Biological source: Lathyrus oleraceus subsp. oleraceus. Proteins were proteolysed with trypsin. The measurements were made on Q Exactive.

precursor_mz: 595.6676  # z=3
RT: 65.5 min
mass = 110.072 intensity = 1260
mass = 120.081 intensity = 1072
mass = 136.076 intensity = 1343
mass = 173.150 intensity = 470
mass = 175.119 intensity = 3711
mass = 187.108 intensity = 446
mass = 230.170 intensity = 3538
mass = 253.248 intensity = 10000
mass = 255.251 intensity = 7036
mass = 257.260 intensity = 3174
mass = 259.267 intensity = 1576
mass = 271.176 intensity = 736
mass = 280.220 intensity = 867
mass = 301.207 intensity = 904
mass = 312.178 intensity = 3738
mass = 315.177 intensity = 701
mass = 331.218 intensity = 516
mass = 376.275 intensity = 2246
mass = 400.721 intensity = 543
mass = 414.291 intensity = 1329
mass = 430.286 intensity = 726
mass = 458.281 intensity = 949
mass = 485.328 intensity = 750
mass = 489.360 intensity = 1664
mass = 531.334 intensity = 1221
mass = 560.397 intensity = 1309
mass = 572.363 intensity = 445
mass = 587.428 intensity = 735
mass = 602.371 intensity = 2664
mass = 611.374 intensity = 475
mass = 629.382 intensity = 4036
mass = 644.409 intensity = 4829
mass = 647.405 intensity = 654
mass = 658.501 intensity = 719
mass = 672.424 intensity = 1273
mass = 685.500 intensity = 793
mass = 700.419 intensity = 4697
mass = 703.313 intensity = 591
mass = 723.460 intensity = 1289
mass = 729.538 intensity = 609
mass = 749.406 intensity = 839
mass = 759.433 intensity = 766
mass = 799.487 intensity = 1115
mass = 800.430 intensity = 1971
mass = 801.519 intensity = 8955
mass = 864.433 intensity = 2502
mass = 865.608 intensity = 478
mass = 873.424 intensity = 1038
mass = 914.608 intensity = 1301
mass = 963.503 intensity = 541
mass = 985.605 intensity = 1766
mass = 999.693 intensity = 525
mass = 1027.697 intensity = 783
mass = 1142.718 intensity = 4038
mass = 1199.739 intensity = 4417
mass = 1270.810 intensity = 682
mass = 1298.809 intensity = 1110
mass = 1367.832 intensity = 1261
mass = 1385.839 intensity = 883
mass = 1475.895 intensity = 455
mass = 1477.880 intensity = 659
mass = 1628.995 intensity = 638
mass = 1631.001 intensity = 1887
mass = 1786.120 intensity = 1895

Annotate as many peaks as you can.
- y1, 175.119
- y2, 312.178
- y5, 703.313
- y7, 873.424
- b1, 301.207
- b2, 414.291
- b3, 485.328
- b4, 572.363
- b5, 629.382
- b6, 700.419
- b7, 799.487
- b5-H2O, 611.374
- a6, 672.424
- immonium H, 110.072
- immonium F, 120.081
- whole tag, 230.170

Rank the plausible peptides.
(tmt)-AIASGAVLGLFEDHR
Probability: 0.99

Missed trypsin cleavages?
Count: 0.

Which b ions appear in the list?
b1, b2, b3, b4, b5, b6 and b7.

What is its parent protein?
Cytosol aminopeptidase domain-containing protein (KIW84_040262, A0A9D4X719, Pisum sativum), residues 205 to 219.

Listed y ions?
y1, y2, y5 and y7.